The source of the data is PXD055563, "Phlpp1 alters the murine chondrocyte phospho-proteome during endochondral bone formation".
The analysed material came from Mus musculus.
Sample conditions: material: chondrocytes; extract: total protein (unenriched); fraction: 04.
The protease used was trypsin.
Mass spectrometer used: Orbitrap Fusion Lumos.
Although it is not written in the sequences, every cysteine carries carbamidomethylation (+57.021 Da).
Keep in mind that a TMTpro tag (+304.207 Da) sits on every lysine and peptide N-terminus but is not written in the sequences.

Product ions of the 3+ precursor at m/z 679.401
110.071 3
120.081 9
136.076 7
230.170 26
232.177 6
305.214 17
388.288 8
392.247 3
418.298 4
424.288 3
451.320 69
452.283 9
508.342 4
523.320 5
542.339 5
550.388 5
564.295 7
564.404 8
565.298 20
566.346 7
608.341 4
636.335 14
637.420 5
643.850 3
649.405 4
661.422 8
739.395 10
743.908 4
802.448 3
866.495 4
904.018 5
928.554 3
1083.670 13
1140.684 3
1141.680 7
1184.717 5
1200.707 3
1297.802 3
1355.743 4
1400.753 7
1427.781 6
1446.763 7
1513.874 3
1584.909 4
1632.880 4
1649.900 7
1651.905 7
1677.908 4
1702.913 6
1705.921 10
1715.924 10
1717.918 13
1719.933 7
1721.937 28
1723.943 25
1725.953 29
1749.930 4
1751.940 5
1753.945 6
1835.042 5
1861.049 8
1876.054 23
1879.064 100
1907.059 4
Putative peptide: unknown
Observed mass: 2035.181 Da